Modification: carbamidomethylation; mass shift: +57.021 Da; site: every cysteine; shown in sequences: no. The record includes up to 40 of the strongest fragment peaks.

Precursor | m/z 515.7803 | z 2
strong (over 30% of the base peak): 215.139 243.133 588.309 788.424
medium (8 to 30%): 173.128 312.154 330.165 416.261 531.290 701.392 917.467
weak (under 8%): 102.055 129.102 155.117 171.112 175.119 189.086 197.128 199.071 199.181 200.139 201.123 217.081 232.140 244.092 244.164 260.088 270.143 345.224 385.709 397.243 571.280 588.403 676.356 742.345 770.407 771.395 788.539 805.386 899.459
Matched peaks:
  175.119 y1+
  232.140 y2+
  345.224 y3+
  416.261 y4+
  531.290 y5+
  588.309 y6+
  701.392 y7+
  788.424 y8+
  917.467 y9+
  243.133 b2+
  330.165 b3+
  571.280 y6-NH3+
  770.407 y8-H2O+
  771.395 y8-NH3+
  385.709 y8-H2O++
  899.459 y9-H2O+
  312.154 b3-H2O+
  215.139 a2+
  171.112 LG internal
  173.128 SL-CO internal
  189.086 ES-CO internal
  199.071 ES-H2O internal
  201.123 SL internal
  217.081 ES internal
  244.092 GDA internal
  102.055 imm(E)
Peptide call: LESLGDALGR (very high)
Theoretical neutral mass: 1029.5455 Da; Share of listed intensity explained: 93%; Backbone bonds with an ion: 9 of 9; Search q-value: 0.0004

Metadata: Sampled organism(s): Marchantia polymorpha. Conditions of this sample: run type: fraction series; material: thallus with rhizoids; pooled conditions: Tak-1, Tak-2, Mpfer-1, Mpmri-1; extract: strong cation exchange fractionation; fraction: SCX fraction 5. Digestion was done with trypsin. Fragmentation was carried out by HCD, with Q Exactive Plus as the instrument.